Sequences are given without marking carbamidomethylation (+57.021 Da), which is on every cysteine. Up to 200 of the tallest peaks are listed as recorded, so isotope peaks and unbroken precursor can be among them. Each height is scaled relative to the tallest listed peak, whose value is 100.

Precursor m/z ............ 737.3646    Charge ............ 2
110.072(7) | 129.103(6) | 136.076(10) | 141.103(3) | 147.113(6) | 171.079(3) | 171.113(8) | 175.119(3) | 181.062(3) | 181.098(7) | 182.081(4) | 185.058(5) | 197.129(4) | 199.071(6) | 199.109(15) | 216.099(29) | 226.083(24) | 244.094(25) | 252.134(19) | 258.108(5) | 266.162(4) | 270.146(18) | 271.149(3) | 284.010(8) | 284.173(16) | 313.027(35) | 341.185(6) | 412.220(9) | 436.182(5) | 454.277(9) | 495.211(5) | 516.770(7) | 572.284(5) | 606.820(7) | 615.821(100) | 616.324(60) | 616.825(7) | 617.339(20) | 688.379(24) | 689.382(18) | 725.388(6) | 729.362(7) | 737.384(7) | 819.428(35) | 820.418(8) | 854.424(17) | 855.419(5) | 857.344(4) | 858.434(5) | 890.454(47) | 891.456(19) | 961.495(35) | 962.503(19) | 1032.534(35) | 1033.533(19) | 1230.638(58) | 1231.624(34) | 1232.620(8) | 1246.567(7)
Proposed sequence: NEPTAAAMAYGLHK
ID confidence: very high, 99%
Mods: none; Chemical formula: C64H100N18O20S; Calculated monoisotopic mass: 1472.7082 Da; Mass error: +4.4 ppm; Bonds covered: 10 of 13; Protein match: Heat shock 70 kDa protein 13 (HSPA13, P48723); Protein positions: 202-215; Observed mass: 1472.715 Da; Order taken from the database: N1-E2, P3-T4, G11-L12
Identified fragments:
imm(H)	110.072
y1-H2O	129.103
imm(Y)	136.076
y1	147.113
int GL	171.113
int PT-H2O	181.098
int PT	199.109
a2	216.099
b2-H2O	226.083
b2	244.094
int PTA-H2O	252.134
y2-H2O	266.162
int PTA	270.146
int PTA iso1	271.149
y2	284.173
int PTAA	341.185
int PTAAA	412.220
y4	454.277
y10²⁺	516.770
y12-H2O²⁺	606.820
y12²⁺	615.821
y12²⁺ iso1	616.324
y12²⁺ iso2	616.825
y5	617.339
y6	688.379
y6 iso1	689.382
y7	819.428
y8	890.454
y8 iso1	891.456
y9	961.495
y9 iso1	962.503
y10	1032.534
y10 iso1	1033.533
y12	1230.638

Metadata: Source organism: Homo sapiens. Fragmentation by HCD.